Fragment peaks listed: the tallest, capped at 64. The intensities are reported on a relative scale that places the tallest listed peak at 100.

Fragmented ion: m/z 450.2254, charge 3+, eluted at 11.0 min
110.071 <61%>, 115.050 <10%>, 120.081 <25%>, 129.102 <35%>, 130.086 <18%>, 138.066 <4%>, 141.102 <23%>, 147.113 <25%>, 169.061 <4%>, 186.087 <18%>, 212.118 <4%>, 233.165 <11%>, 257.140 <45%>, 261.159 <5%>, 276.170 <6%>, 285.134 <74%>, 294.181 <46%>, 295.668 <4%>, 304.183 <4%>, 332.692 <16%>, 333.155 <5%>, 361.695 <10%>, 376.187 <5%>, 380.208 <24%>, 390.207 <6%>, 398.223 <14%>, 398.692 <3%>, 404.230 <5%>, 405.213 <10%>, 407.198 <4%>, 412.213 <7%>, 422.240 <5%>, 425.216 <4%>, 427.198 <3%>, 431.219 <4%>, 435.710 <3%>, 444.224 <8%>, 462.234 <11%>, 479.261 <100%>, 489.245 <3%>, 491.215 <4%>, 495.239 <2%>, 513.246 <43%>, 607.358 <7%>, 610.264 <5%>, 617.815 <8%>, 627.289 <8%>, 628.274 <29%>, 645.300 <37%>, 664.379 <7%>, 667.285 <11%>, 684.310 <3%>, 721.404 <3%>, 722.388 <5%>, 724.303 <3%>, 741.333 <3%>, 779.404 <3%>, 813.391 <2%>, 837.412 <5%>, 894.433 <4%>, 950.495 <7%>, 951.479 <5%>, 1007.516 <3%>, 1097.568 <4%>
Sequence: HFLDDK[GG]GQFK, probability 99%
Mods: a diglycine remnant of ubiquitin on K6
Chemical formula: C61H89N17O18
Calculated monoisotopic mass: 1347.6571 Da
Precursor error: -2.1 ppm
Bonds covered: 8 of 9
Stretches of unproven order: H1-F2
What each peak is:
110.071,imm(H)
120.081,imm(F)
129.102,y1-H2O
130.086,y1-NH3
147.113,y1
186.087,internal-GQ
233.165,internal-FL-CO
257.140,a2
261.159,internal-FL
276.170,y2-H2O
285.134,b2
294.181,y2
333.155,internal-GQF
376.187,internal-FLD
380.208,b3-H2O
398.223,b3
404.230,y3-H2O
405.213,y3-NH3
422.240,y3
427.198,b6-NH3++
435.710,b6++
444.224,precursor-H2O+++
462.234,y4-NH3
479.261,y4
491.215,internal-FLDD
495.239,b4-H2O
513.246,b4
610.264,b5-H2O
628.274,b5
721.404,y5

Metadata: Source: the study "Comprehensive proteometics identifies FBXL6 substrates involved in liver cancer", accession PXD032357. Source species: Mus musculus. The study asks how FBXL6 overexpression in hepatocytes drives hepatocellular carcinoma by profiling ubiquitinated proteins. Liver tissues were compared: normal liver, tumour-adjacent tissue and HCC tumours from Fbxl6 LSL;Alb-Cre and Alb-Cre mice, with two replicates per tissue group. Recorded for this sample: material: liver tissue; health: hepatocellular carcinoma. The proteins underwent trypsin digestion. Instrument used: Orbitrap Fusion. Fragmentation used: HCD.